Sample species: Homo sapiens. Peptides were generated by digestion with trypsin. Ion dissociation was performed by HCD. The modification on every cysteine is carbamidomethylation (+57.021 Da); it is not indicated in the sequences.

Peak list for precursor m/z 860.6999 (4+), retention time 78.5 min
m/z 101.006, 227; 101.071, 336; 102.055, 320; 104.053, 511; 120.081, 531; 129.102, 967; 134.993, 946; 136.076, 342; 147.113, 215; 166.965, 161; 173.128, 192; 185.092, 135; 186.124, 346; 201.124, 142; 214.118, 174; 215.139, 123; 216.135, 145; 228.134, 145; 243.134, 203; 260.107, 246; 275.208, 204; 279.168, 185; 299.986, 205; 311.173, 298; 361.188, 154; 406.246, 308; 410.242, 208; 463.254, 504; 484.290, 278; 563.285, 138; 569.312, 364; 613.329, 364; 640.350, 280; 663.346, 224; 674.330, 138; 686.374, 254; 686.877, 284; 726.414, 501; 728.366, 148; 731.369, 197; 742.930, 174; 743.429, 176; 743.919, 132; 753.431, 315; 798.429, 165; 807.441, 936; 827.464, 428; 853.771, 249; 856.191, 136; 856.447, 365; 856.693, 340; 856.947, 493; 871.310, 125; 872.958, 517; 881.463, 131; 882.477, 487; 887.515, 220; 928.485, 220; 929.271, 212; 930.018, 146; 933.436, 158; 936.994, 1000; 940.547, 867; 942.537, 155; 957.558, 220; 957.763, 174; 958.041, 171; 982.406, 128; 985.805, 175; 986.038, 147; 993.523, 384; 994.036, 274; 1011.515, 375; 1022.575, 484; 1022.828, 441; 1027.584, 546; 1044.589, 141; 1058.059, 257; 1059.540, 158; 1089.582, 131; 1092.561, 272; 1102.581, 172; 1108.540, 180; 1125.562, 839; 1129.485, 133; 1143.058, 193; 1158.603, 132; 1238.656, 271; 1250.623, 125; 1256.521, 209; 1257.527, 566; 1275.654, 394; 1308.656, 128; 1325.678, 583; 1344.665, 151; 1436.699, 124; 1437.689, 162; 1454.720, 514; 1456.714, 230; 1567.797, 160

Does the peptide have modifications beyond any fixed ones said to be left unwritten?
No modifications to list.

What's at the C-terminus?
It is lysine (K).

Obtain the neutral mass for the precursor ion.
A neutral mass of 3438.770 Da follows from (m/z − 1.00728) × 4.

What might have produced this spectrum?
RVLDELTLSKTDLEMQIESLNEELAYMKK
Chance of being right: 99%

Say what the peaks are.
936.994 b16 2+; 129.102 y1-H2O; 807.441 b14 2+; 940.547 b8; 1125.562 y9; 1325.678 y11; 1027.584 b9; 120.081 b2-NH3 2+; 872.958 b15 2+; 1454.720 y12; 104.053 imm. M; 726.414 b6; 856.947 precursor-NH3 4+ 2nd isotope; 882.477 y7; 827.464 b7; 993.523 b17 2+; 1011.515 y8; 856.447 precursor-NH3 4+; 613.329 b5; 569.312 y4; 136.076 imm. Y; 856.693 precursor-NH3 4+ isotope; 101.071 imm. Q; 102.055 imm. E; 753.431 y6; 406.246 y3; 686.877 b12 2+ isotope; 640.350 y5; 484.290 b4; 1092.561 b19-H2O 2+; 1238.656 y10; 1058.059 b18 2+; 686.374 b12 2+; 260.107 internal MQ; 663.346 y11 2+; 928.485 b16-NH3 2+; 147.113 y1; 275.208 y2; 243.134 internal EL; 1143.058 y19 2+; 173.128 internal LS-CO; 1108.540 y9-NH3; 743.429 b13 2+ isotope; 214.118 y5 3+; 742.930 b13 2+; 798.429 b14-H2O 2+; 1437.689 y12-NH3; 1567.797 y13; 228.134 internal LN; 216.135 internal SK; 201.124 internal LS; 563.285 y9 2+; 856.191 precursor-H2O 4+; 1308.656 y11-NH3; 1250.623 y21 2+; 1436.699 y12-H2O; 215.139 internal LT

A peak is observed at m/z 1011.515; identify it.
The annotation at m/z 1011.515 is y8, which stands for the last 8 residues (EELAYMKK), charge 1+.

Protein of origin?
Keratin, type I cytoskeletal 13 (KRT13, P13646), residues 213 to 241.